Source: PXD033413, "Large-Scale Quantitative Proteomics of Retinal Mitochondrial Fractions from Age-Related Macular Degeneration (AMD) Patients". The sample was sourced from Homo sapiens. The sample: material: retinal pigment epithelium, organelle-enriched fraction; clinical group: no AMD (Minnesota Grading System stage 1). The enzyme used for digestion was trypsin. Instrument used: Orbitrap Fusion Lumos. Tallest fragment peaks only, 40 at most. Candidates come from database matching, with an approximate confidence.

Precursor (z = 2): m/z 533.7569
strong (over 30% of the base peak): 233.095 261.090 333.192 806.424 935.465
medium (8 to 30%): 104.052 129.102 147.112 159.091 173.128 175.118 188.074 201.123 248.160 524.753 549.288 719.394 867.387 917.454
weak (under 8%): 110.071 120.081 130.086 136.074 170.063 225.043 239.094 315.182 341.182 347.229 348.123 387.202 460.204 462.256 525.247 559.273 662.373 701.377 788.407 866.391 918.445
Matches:
* MESGLSDVTK	99%
Formula: C43H75N11O18S | Precursor error: -1.9 ppm | Matched intensity: 71% | Backbone bonds with an ion: 9 of 9 | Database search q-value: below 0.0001 | Protein match: Protein THEM6 (THEM6, Q8WUY1) | Species: Homo sapiens | Order not fixed by the main ion series: none
Ions assigned: y1 (147.112) | y2 (248.160) | y3 (347.229) | y4 (462.256) | y5 (549.288) | y6 (662.373) | y7 (719.394) | y8 (806.424) | y9 (935.465) | b2 (261.090) | b3 (348.123) | y1-H2O (129.102) | y1-NH3 (130.086) | y7-H2O (701.377) | y8-H2O (788.407) | y9-H2O (917.454) | y9-NH3 (918.445) | a2 (233.095) | precursor-H2O^2 (524.753) | precursor-NH3^2 (525.247) | internal LS-CO (173.128) | internal LS (201.123) | imm M (104.052)